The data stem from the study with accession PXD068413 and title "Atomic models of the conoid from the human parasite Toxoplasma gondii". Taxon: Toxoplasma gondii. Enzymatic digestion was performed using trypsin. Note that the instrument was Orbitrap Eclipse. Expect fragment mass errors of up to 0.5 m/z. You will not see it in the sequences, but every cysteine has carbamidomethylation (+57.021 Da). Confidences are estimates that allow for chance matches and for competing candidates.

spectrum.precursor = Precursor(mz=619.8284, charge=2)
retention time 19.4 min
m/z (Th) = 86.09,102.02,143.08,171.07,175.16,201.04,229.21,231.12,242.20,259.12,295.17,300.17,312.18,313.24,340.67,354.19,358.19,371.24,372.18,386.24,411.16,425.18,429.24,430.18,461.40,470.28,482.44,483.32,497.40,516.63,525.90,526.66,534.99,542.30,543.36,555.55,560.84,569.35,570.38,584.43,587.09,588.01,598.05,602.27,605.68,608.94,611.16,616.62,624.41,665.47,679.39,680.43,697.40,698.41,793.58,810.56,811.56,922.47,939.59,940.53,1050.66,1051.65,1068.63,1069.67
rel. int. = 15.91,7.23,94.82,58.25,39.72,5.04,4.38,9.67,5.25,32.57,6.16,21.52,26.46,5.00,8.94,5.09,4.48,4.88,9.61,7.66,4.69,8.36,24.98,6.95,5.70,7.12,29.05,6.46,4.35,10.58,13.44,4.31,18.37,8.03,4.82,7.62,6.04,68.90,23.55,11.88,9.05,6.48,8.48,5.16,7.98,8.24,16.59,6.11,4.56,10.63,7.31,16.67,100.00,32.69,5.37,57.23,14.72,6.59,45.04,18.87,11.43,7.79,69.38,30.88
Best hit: AVEEIQSGIHR (0.99)
Modifications: none
Elemental formula: C52H87N17O18
Monoisotopic mass: 1237.6415 Da
Bond coverage: 10 of 10
Source protein: PH domain-containing protein (TGME49_208340, S8GKP6)
Protein positions: 966-976
Neutral mass: 1237.642 Da
Stretches of unproven order: none
Peak assignments: 86.09 immonium L/I, 143.08 a2, 171.07 b2, 175.16 y1, 295.17 y2-NH3, 300.17 b3, 312.18 y2, 411.16 b4-H2O, 425.18 y3, 429.24 b4, 430.18 b4 M+1, 470.28 y8++, 482.44 y4, 483.32 y4 M+1, 525.90 y9-H2O++, 534.99 y9++, 542.30 b5, 569.35 y5, 570.38 y5 M+1, 584.43 y10++, 611.16 precursor-H2O++, 679.39 y6-H2O, 680.43 y6-NH3, 697.40 y6, 698.41 y6 M+1, 810.56 y7, 811.56 y7 M+1, 922.47 y8-NH3, 939.59 y8, 940.53 y8 M+1, 1050.66 y9-H2O, 1068.63 y9, 1069.67 y9 M+1